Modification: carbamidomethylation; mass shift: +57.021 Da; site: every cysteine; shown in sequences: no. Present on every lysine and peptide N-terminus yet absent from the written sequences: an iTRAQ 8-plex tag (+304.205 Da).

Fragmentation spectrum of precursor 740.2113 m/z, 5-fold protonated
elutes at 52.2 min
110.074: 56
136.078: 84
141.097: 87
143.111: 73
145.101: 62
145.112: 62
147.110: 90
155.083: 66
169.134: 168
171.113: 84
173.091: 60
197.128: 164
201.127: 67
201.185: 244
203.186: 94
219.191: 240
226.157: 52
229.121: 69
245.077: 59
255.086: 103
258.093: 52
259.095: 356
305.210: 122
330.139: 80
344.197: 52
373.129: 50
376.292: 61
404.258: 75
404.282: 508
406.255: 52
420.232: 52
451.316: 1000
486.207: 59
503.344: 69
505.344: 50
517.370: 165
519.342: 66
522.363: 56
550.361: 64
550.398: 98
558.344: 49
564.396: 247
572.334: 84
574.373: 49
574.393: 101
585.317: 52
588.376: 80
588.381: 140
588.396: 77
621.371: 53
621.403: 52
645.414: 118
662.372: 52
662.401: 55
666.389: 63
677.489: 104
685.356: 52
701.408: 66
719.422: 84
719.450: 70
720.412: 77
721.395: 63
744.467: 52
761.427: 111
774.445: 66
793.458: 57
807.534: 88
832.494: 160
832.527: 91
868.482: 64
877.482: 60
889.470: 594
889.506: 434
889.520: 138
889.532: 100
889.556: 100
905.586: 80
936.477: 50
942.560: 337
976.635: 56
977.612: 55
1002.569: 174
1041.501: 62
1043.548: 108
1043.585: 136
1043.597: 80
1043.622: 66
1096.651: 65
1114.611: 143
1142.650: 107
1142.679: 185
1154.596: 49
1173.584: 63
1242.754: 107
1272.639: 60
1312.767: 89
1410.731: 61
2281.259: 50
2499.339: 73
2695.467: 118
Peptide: VLGAEDLPVFALQDDRVVEVLGDPTGVHK (90%)
PTMs: only the fixed ones; Mass error: -4.0 ppm; Explained intensity: 32%; Bonds covered: 13 of 28; Neutral mass: 3696.020 Da; Residues whose order the peaks leave open: E5-D6, P8-V9, F10-A11, L12-L21, G22-D23, P24-T25, G26-V27
What each peak is: y1 (451.316), y2 (588.376), y4 (744.467), y6 (942.560), y8 (1114.611), y18 (2281.259), y20 (2499.339), y22 (2695.467), b1 (404.282), b2 (517.370), b3 (574.393), b4 (645.414), b6 (889.506), b7 (1002.569), a1 (376.292), internal PVF (344.197), cleaved tag (305.210)
Another precursor seems to contribute: VVSEIGPGVVAVELLK (3+), giving y3 (677.489), b4 (719.422), b6 (889.532), y6 (976.635), b8 (1043.597), b11 (1312.767)

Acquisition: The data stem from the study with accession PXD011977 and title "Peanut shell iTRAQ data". This one is from Arachis hypogaea. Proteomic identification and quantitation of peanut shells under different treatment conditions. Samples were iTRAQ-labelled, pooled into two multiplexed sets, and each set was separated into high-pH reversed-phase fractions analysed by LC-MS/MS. The sample: run type: fraction series; material: shell; extract: high-pH reversed-phase peptide fraction; itraq channels: mixed treatment conditions. The enzyme used for digestion was trypsin. Data acquired on TripleTOF 5600.